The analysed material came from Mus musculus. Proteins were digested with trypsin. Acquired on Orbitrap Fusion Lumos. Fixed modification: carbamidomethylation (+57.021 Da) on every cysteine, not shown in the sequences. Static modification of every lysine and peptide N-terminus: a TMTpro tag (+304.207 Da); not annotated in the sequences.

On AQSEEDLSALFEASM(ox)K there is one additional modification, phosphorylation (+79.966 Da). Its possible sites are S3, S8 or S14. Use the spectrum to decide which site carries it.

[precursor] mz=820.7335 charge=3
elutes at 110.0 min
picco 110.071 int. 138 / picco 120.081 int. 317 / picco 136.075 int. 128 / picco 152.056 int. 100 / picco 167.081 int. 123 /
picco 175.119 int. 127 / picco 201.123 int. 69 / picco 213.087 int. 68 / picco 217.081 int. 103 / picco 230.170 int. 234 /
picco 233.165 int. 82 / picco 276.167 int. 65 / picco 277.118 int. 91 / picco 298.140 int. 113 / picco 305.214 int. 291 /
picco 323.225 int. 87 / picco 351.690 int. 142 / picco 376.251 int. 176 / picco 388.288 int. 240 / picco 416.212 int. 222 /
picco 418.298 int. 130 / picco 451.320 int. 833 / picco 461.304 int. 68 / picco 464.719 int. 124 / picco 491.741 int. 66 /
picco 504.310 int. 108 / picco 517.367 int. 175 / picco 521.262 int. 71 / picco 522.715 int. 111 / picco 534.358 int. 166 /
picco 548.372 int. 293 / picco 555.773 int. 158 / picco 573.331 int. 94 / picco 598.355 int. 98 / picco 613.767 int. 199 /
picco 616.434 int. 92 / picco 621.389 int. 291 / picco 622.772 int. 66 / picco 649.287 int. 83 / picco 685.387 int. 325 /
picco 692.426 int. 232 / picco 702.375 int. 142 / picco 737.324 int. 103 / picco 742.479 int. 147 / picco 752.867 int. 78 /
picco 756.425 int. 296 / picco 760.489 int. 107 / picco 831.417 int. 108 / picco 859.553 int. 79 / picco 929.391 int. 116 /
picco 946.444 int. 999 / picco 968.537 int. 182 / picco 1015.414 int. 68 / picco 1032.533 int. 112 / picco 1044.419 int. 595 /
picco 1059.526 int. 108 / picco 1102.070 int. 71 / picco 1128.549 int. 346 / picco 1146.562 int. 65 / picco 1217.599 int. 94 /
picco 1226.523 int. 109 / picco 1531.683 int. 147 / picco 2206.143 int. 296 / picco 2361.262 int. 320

AQS(ph)EEDLSALFEASM(ox)K, with S3 as the site. b(5) at 929.391 and b(6) at 1044.419 can be matched with the modification on S3, but not with it on S8. S3 accounts for y(3) at 685.387, y(4) at 756.425 and b(6) at 1044.419, which S14 cannot do.

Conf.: 99%
Ions assigned: 120.081 is immonium F; 201.123 is internal-LS; 277.118 is internal-FE; 305.214 is tag ion; 376.251 is b(1); 451.320 is y(1); 504.310 is b(2); 534.358 is y(2)-CH4SO; 573.331 is b(3)-H3PO4; 598.355 is y(2); 621.389 is y(3)-CH4SO; 685.387 is y(3); 692.426 is y(4)-CH4SO; 702.375 is b(4)-H3PO4; 756.425 is y(4); 831.417 is b(5)-H3PO4; 929.391 is b(5); 946.444 is b(6)-H3PO4; 968.537 is y(6)-CH4SO; 1032.533 is y(6); 1044.419 is b(6); 1059.526 is b(7)-H3PO4; 1146.562 is b(8)-H3PO4; 1217.599 is b(9)-H3PO4; 1226.523 is b(8)-H2O